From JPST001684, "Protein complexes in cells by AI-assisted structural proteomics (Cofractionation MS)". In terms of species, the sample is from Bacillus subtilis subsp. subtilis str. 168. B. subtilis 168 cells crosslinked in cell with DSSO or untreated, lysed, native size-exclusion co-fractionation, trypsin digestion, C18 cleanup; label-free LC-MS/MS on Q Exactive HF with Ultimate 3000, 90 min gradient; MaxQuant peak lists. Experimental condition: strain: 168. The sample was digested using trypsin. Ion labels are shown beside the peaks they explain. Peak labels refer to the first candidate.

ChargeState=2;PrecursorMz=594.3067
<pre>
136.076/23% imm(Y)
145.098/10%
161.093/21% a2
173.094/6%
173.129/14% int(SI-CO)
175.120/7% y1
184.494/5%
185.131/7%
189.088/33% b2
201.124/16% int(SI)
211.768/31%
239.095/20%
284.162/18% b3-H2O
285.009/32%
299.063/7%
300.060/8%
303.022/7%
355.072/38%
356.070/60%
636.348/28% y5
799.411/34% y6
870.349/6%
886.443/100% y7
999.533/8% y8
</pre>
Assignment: TSISYGQLYR (0.99)
Molecular formula: C53H82N14O17; Error: +0.5 ppm; Backbone bonds with an ion: 5 of 9; Order taken from the database: T1-S2, G6-Y9